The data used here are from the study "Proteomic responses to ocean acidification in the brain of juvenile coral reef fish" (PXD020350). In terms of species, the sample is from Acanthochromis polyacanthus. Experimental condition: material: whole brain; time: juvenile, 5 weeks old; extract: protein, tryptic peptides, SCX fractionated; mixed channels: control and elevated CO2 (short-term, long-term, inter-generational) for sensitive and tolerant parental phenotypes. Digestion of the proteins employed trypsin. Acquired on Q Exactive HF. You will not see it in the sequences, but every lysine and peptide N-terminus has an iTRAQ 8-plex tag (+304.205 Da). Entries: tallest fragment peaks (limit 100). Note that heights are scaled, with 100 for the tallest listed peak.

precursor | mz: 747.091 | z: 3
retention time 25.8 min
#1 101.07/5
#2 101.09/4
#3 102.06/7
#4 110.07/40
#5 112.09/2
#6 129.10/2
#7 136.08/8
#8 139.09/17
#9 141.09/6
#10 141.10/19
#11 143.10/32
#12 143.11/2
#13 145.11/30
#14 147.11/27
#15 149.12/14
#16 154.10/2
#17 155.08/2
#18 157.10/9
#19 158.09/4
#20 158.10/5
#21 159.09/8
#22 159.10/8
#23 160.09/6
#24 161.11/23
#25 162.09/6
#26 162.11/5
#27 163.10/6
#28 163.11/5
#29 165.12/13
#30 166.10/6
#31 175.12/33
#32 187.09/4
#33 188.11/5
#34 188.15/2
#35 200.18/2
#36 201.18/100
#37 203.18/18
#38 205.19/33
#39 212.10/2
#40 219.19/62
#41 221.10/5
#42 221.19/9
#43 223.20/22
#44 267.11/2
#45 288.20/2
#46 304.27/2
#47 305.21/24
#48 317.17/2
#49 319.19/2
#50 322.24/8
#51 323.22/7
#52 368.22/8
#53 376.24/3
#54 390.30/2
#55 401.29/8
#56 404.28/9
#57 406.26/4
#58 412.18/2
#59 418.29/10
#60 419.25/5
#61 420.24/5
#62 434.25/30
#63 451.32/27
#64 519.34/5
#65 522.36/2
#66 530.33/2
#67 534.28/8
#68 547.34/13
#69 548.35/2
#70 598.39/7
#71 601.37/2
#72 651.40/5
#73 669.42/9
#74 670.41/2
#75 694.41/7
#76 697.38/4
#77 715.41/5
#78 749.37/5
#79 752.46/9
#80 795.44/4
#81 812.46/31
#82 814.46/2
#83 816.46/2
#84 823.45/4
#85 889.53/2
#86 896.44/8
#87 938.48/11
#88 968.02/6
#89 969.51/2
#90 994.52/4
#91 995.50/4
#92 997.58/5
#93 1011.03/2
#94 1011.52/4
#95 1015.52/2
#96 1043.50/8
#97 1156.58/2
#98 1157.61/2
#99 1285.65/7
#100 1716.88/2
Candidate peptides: {"ELFEDGKPNAELLR": "secure"}
Modified residues: only the fixed ones
Elemental formula: C86[13C]14H163N25[15N]2O30
Calculated monoisotopic mass: 2238.2470 Da
Matched intensity: 22%
Bonds covered: 13 of 13
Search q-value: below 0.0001
Measured neutral mass: 2238.251 Da
Order not shown by the fragments: none
Labelled peaks: 102.06 (imm E), 112.09 (imm R-NH3), 158.09 (y1-NH3), 175.12 (y1), 288.20 (y2), 305.21 (whole tag), 401.29 (y3), 406.26 (a1), 434.25 (b1), 519.34 (a2), 530.33 (y4), 547.34 (b2), 601.37 (y5), 651.40 (y9²⁺), 694.41 (b3), 715.41 (y6), 795.44 (y7-NH3), 812.46 (y7), 823.45 (b4), 938.48 (b5), 968.02 (b12-NH3²⁺), 995.50 (b6)